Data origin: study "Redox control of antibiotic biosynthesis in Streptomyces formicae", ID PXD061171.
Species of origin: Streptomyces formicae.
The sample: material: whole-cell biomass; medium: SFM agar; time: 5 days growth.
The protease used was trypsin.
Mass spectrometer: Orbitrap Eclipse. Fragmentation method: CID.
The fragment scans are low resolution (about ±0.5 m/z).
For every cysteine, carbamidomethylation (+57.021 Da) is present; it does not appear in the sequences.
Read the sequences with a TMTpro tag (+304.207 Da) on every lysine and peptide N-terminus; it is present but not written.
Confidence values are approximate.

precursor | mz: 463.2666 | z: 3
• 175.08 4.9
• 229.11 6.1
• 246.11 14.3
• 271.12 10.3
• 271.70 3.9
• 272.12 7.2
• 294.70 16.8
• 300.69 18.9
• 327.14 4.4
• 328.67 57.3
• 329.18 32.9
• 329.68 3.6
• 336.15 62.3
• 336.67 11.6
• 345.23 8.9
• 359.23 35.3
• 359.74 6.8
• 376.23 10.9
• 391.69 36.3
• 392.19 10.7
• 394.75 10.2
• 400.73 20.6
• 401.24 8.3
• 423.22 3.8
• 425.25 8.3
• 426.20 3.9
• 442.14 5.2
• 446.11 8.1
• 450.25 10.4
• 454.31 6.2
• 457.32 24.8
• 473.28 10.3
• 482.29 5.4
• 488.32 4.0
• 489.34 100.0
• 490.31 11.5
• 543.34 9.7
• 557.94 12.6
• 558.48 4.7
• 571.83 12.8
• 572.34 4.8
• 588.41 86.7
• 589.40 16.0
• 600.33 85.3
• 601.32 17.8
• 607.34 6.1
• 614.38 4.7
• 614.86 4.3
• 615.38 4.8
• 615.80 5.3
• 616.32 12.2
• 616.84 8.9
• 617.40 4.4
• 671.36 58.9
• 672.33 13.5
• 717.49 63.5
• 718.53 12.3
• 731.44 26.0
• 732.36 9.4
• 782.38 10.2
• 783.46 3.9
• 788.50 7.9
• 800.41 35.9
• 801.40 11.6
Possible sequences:
1) LAVEVDGQPR, probability 0.60
2) LAVVEDGQPR, probability 0.15
The peaks leave doubt about the order of one residue pair.
Observed mass: 1386.778 Da
Fragment ions (first sequence): 489.34 = b2, 588.41 = b3, 717.49 = b4, 336.15 = y6^2+, 671.36 = y6, 800.41 = y7, 400.73 = y7^2+, 589.40 = b3 M+1, 672.33 = y6 M+1, 718.53 = b4 M+1, 801.40 = y7 M+1, 490.31 = b2 M+1, 450.25 = y8^2+, 782.38 = y7-18, 607.34 = b9^2+, 229.11 = y4^2+, 175.08 = y1, 572.34 = y5, 327.14 = y6-18^2+, 783.46 = y7-18 M+1